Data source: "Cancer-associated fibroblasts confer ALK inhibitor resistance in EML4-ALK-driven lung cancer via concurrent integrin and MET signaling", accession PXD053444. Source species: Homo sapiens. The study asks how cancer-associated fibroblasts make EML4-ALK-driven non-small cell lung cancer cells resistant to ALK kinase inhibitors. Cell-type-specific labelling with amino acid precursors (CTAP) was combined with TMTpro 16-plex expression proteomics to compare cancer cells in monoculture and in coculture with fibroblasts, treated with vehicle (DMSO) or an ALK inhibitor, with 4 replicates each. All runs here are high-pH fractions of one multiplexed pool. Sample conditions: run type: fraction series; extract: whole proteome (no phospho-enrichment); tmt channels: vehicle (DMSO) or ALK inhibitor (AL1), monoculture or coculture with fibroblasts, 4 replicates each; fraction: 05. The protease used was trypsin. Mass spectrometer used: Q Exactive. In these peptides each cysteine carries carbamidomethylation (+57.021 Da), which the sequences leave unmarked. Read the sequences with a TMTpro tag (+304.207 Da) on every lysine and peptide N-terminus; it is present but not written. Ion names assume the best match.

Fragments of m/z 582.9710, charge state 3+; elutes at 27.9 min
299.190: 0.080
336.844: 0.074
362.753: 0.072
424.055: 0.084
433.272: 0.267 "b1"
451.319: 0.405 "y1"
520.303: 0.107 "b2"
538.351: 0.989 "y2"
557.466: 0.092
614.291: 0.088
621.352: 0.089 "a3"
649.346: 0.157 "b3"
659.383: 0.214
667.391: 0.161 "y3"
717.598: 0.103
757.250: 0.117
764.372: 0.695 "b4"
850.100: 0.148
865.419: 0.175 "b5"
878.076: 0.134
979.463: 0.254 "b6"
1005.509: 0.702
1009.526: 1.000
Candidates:
1) QSEDTNTESK 99%
Modifications: only the fixed ones
Chemical formula: C59[13C]14H121N15[15N]4O29
Calculated monoisotopic mass: 1745.8929 Da
Backbone bonds with an ion: 9 of 9
Protein match: Luc7-like protein 3 (LUC7L3, O95232)